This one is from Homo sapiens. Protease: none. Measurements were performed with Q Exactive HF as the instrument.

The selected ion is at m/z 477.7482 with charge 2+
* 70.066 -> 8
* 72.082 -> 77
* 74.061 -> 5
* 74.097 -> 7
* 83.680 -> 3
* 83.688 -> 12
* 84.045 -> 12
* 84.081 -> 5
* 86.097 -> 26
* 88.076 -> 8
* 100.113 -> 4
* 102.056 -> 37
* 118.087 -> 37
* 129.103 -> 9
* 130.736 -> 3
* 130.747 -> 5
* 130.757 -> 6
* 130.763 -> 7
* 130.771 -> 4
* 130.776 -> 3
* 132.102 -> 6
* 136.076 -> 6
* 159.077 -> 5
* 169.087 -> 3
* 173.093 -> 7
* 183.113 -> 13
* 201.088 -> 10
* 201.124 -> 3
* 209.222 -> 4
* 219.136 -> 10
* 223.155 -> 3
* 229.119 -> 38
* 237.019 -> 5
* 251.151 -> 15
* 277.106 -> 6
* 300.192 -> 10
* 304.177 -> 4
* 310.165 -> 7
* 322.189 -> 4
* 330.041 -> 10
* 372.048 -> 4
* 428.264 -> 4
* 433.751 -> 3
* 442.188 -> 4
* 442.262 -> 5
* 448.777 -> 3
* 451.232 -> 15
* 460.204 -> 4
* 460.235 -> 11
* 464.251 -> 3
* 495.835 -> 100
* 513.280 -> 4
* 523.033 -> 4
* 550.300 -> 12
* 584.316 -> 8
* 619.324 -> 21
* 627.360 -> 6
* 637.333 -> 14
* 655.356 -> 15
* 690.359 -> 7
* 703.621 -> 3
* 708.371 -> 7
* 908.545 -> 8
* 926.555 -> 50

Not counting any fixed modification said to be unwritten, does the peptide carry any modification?
No modifications to list.

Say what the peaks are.
y1 at 118.087; b2 at 251.151; b3 at 322.189; b4 at 451.232; b5 at 550.300; b6 at 637.333; b7 at 708.371; y2-H2O at 229.119; b3-H2O at 304.177; b6-H2O at 619.324; b6-H2O^2 at 310.165; b7-H2O at 690.359; a2 at 223.155; V immonium at 72.082; E-H2O immonium at 84.045; L/I immonium at 86.097; E immonium at 102.056

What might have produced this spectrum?
HLAEVSAEV
How sure: 0.99
Lower-ranked matches: none found

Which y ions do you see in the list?
y1.